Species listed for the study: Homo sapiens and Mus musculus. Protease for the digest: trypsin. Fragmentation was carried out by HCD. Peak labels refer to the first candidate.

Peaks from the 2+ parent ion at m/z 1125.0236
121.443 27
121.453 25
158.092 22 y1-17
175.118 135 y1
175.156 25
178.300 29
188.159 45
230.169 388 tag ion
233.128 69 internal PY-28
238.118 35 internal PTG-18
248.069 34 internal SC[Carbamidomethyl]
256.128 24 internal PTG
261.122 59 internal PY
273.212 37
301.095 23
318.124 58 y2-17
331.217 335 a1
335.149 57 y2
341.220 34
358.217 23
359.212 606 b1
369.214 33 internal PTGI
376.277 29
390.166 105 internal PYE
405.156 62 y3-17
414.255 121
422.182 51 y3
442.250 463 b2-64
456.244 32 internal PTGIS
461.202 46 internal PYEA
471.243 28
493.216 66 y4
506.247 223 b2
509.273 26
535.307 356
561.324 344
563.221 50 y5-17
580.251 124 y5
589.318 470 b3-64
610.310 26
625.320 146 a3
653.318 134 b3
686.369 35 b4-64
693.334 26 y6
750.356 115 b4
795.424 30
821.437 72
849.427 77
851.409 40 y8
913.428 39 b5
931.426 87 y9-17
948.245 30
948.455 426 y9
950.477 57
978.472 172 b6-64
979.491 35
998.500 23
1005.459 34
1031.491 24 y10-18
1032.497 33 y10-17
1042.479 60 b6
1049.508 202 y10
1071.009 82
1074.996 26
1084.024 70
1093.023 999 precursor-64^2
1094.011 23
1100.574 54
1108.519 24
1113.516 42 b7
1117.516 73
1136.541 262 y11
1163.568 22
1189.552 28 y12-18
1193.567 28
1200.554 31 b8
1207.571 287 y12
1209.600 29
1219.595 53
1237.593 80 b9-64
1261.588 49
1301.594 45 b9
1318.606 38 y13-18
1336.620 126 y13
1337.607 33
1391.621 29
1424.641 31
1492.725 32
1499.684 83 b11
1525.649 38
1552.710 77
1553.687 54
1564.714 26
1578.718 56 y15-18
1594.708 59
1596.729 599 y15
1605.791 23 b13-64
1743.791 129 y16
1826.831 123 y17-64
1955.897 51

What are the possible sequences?
[TMT6plex]-EM[Oxidation]FPYEASTPTGISASC[Carbamidomethyl]R
Est. probability: 99%

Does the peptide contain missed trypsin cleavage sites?
The peptide contains none.